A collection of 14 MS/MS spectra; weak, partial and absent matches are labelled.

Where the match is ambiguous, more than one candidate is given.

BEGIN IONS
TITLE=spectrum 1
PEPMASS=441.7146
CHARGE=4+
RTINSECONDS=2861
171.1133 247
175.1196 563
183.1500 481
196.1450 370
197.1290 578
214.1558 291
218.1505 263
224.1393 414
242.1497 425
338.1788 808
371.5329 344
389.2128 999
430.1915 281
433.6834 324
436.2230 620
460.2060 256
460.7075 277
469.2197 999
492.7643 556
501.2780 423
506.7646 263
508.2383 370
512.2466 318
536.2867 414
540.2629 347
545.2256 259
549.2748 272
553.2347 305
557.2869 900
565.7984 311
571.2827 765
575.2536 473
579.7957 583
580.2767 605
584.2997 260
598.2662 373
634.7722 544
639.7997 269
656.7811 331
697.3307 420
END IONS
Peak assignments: y1 = 175.1196, y2 = 338.1788, y3 = 469.2197, y4 = 598.2662, y5 = 697.3307, y9^2 = 575.2536, y10^2 = 656.7811, b2 = 242.1497, b2-H2O = 224.1393, a2 = 214.1558
First choice: QLPIYTEAIVEMYR + a calcium ion in place of two protons (+37.947 Da) (site open)
Reliability: fairly high, 90%
Next best: -
Source protein: Myosin-14 (MYH14, Q7Z406); Taxon: Homo sapiens

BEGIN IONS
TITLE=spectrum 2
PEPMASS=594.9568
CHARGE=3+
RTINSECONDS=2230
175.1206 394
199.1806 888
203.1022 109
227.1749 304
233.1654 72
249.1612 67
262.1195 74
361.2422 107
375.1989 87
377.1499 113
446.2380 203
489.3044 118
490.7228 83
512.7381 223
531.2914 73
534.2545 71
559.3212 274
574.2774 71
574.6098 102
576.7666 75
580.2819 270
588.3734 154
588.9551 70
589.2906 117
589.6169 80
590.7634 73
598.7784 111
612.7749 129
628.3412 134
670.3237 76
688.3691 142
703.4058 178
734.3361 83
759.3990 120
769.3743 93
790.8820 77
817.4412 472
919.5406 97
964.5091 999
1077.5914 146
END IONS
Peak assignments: y1 = 175.1206, y3 = 375.1989, y4 = 446.2380, y5 = 559.3212, y6 = 688.3691, y7 = 759.3990, y12^2 = 670.3237, y13^2 = 734.3361, y14^2 = 790.8820, b2 = 203.1022, precursor-H2O^3 = 588.9551, precursor-NH3^3 = 589.2906
First choice: TTLQVDTLNAELAAER with a calcium ion in place of two protons (+37.947 Da); the site is not settled
Reliability: fairly high, 90%
Next best: -
Source protein: Myosin-10 (MYH10, P35580); Taxon: Homo sapiens

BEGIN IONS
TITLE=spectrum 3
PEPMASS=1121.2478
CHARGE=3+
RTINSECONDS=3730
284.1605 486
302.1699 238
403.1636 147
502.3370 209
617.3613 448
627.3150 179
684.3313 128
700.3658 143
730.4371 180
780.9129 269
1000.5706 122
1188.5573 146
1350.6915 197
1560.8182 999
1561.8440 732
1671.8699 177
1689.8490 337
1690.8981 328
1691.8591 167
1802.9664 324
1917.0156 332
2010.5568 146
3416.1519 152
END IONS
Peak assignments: y4 = 502.3370, y5 = 617.3613, y6 = 730.4371, y11 = 1350.6915, y13 = 1560.8182, y13^2 = 780.9129, y14 = 1689.8490, y15 = 1802.9664, b3 = 302.1699, y14-H2O = 1671.8699, b3-H2O = 284.1605, internal VGDM = 403.1636
First choice: TSLLDNMIGVGDMVLLEPLNEETFIN[Deamidated]NLKK
Reliability: medium, 80%
Next best: TSLLDNMIGVGDMVLLEPLNEETFINN[Deamidated]LKK (very low, 5%); anything else (very low, 15%)
Source protein: Unconventional myosin-Ib (MYO1B, O43795); Taxon: Homo sapiens

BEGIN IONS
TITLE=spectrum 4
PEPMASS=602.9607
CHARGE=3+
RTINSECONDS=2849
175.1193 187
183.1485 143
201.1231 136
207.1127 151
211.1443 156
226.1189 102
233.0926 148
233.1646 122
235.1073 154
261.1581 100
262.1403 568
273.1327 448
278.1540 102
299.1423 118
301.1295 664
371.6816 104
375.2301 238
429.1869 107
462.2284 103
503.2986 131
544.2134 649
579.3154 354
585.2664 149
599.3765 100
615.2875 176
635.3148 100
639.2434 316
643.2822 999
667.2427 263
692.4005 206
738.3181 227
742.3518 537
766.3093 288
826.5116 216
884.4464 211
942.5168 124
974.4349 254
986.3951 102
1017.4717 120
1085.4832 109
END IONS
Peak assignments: no ion series assigned
First choice: unassigned

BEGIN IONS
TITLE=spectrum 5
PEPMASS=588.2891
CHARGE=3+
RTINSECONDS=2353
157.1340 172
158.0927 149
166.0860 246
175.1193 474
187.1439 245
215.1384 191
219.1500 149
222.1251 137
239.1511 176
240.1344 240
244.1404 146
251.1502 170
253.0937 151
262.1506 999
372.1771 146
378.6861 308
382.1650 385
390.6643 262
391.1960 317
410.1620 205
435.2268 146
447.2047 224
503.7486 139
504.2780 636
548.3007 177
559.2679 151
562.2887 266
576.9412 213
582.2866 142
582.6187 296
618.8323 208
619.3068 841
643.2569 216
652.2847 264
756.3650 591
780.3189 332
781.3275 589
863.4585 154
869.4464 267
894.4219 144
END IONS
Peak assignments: y1 = 175.1193, y2 = 262.1506, y3 = 391.1960, y4 = 504.2780, y5 = 619.3068, y6 = 756.3650, y6^2 = 378.6861, y7 = 869.4464, y7^2 = 435.2268, b5 = 652.2847, b6 = 781.3275, b7 = 894.4219, y1-NH3 = 158.0927, y2-H2O = 244.1404, b2-H2O = 239.1511, b2-NH3 = 240.1344, b6-H2O^2 = 382.1650, precursor-H2O^3 = 582.2866, precursor-NH3^3 = 582.6187, internal LH = 251.1502, internal HD = 253.0937
First choice: KQELEEILHDLESR and an aluminium ion in place of three protons (+23.958 Da), position not fixed by the fragments
Reliability: fairly high, 90%
Next best: -
Source protein: Myosin-10 (MYH10, P35580); Taxon: Homo sapiens

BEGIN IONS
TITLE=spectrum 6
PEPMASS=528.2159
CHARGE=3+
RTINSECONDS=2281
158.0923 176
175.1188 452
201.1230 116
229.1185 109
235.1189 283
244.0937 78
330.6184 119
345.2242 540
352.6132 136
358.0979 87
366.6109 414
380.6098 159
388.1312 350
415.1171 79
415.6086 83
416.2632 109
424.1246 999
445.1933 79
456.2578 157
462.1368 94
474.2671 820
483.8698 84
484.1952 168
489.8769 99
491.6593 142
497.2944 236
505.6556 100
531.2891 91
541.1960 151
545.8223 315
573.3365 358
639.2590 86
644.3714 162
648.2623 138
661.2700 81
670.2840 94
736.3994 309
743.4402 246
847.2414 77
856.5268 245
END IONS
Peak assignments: y1 = 175.1188, y3 = 345.2242, y4 = 474.2671, y5 = 573.3365, y6 = 736.3994, y11^2 = 670.2840, y12^3 = 489.8769, b2 = 244.0937, b7 = 847.2414, y1-NH3 = 158.0923, y4-H2O = 456.2578, y11-H2O^2 = 661.2700
First choice: DQGTYEDYVEGLR with a calcium ion in place of two protons (+37.947 Da); the site is not settled
Reliability: fairly high, 90%
Next best: -
Source protein: Myosin light polypeptide 6 (MYL6, P60660); Taxon: Homo sapiens

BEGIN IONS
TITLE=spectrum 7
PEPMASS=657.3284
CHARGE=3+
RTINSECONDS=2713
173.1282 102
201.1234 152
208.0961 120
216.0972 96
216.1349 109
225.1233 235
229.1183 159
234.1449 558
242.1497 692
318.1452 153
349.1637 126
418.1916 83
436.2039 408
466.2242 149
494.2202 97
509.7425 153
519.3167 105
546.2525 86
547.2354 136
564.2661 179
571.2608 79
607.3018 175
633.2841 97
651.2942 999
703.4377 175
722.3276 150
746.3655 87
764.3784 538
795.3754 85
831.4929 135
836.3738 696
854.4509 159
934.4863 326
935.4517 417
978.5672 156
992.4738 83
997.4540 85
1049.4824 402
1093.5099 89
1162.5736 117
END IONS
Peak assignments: no ion series assigned
First choice: no reliable match

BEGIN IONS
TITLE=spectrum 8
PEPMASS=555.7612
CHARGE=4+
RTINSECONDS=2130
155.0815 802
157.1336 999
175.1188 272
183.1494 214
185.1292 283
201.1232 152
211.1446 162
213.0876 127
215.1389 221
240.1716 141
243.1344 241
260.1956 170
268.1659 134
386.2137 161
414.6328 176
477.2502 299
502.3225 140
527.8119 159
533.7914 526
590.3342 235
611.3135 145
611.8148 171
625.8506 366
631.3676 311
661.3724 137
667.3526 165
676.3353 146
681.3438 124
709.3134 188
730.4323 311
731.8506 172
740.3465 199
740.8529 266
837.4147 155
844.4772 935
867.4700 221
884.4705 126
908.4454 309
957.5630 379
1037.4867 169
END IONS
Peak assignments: y1 = 175.1188, y3 = 386.2137, y8^2 = 477.2502, y9^2 = 533.7914, y10^2 = 590.3342, y11^2 = 625.8506, y12^2 = 661.3724
First choice: SESEVEEAAAIIAQRPDNPR with a calcium ion in place of two protons (+37.947 Da); the site is not settled
Reliability: low, 40%
Next best: anything else (low, 60%)

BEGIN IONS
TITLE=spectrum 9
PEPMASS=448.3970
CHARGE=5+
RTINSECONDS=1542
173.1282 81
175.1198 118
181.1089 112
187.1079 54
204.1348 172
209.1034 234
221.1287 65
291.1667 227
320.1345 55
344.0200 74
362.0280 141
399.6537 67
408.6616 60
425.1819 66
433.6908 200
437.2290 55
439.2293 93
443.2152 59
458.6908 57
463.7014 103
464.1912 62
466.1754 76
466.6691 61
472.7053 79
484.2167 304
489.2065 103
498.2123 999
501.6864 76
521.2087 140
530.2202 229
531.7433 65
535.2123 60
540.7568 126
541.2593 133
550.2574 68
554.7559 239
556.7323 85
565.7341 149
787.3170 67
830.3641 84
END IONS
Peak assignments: y2 = 204.1348, y3 = 291.1667, y9^2 = 472.7053, y10^2 = 530.2202, y11^2 = 565.7341, b2 = 209.1034, b7^2 = 433.6908, b8^2 = 498.2123, b9^2 = 554.7559, y2-NH3 = 187.1079, y9-H2O^2 = 463.7014, y9-NH3^2 = 464.1912, y10-H2O^2 = 521.2087, y11-H2O^2 = 556.7323, b3-H2O = 320.1345, b7-NH3^2 = 425.1819, b8-H2O^2 = 489.2065, a2 = 181.1089
First choice: HAEQERDELADEITNSASGK, carrying a calcium ion in place of two protons (+37.947 Da) at an undetermined site
Reliability: low, 40%
Next best: anything else (low, 60%)

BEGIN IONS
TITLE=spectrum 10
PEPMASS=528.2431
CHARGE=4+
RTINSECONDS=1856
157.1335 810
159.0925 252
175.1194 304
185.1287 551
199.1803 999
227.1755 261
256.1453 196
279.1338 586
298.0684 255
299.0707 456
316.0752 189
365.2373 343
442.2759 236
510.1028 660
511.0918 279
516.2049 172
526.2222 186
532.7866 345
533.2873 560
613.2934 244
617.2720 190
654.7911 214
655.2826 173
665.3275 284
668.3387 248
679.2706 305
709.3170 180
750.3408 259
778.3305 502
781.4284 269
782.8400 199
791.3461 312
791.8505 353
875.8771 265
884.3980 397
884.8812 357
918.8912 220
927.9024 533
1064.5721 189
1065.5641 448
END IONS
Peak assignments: y5 = 665.3275, y17^2 = 927.9024, b2 = 185.1287, y14-NH3^2 = 782.8400, y16-NH3^2 = 875.8771, y17-H2O^2 = 918.8912, a2 = 157.1335
First choice: LAASGEGGLQELSGHFENQK + a calcium ion in place of two protons (+37.947 Da) (site open)
Reliability: low, 40%
Next best: anything else (low, 60%)

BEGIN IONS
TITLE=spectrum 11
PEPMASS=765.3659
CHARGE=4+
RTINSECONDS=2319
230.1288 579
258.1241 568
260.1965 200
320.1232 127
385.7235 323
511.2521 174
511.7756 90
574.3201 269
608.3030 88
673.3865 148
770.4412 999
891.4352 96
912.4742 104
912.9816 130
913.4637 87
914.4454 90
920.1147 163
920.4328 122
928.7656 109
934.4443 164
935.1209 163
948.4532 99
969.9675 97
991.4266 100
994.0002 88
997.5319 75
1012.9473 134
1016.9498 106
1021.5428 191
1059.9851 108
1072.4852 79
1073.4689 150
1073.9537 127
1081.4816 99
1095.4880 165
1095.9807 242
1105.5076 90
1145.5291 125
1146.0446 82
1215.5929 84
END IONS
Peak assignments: y2 = 260.1965, y5 = 574.3201, y6 = 673.3865, y7 = 770.4412, y7^2 = 385.7235, y18^2 = 969.9675, y25^3 = 891.4352, y26^3 = 934.4443, b2 = 258.1241, b20^2 = 1095.4880, b19-H2O^2 = 1012.9473, a2 = 230.1288, internal PVANE = 511.2521, b20^2 iso1 = 1095.9807
First choice: AWEGNYLASKPDTPQTSGTFVPVANELK plus a calcium ion in place of two protons (+37.947 Da), site not determined
Reliability: low, 40%
Next best: anything else (low, 60%)

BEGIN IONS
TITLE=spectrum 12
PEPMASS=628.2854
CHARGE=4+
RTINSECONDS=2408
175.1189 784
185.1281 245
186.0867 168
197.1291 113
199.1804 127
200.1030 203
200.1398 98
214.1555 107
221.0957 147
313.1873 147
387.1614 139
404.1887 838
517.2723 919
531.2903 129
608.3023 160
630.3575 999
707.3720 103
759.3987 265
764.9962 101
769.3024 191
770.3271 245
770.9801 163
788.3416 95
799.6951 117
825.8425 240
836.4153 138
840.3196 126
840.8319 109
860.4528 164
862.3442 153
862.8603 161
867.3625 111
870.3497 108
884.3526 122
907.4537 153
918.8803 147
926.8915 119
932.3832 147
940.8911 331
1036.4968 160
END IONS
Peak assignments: y1 = 175.1189, y3 = 404.1887, y4 = 517.2723, y5 = 630.3575, y6 = 759.3987, y7 = 860.4528, b2 = 185.1281, b3 = 313.1873, y3-NH3 = 387.1614, internal QG = 186.0867, internal AQ = 200.1030
First choice: IAQLEEELEEEQGNTELINDR and a calcium ion in place of two protons (+37.947 Da), position not fixed by the fragments
Reliability: low, 40%
Next best: anything else (low, 60%)

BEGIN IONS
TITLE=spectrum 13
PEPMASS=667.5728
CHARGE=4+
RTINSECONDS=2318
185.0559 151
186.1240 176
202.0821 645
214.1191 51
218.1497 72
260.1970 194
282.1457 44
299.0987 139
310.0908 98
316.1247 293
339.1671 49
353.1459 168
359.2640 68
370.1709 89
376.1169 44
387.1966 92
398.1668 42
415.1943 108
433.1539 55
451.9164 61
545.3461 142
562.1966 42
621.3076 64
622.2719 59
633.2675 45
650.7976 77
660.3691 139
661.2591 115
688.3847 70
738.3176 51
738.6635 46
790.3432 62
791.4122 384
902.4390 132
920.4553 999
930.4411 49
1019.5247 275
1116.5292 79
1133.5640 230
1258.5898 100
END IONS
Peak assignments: no ion series assigned
First choice: unassigned

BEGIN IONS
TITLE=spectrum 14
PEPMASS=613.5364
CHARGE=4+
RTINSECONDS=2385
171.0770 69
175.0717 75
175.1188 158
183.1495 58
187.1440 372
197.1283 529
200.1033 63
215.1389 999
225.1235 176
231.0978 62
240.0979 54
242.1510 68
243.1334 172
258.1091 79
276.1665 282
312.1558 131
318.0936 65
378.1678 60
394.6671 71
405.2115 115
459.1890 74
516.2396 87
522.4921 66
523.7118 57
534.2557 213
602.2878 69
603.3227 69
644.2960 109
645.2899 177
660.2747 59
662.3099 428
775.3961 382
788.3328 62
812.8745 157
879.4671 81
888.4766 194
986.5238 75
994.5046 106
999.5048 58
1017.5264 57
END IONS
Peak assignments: y1 = 175.1188, y2 = 276.1665, y3 = 405.2115, y4 = 534.2557, y5 = 662.3099, y6 = 775.3961, y7 = 888.4766, y8 = 1017.5264, y15^3 = 602.2878, y16^3 = 645.2899, b2 = 243.1334, y4-H2O = 516.2396, y5-H2O = 644.2960, y8-H2O = 999.5048, b2-H2O = 225.1235, b3-H2O = 312.1558, a2 = 215.1389, internal SS = 175.0717, internal AQ = 200.1033, internal TE = 231.0978, internal QE-H2O = 240.0979, internal QL = 242.1510, internal QE = 258.1091
First choice: ELSSTEAQLHDAQELLQEETR and an aluminium ion in place of three protons (+23.958 Da), position not fixed by the fragments
Reliability: fairly high, 90%
Next best: -
Source protein: Myosin-14 (MYH14, Q7Z406); Taxon: Homo sapiens

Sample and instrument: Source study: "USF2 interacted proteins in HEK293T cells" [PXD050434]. Sample: Homo sapiens. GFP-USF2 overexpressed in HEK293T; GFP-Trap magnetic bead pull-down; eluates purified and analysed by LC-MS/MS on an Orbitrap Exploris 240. Sample details: strain: HEK293T; material: cells; genotype: overexpression of GFP-USF2; treatment: GFP-Trap pull-down (bait GFP-USF2); extract: GFP-Trap eluate. Protein digestion was performed with trypsin. Instrument: Orbitrap Exploris 240; fragmentation: HCD.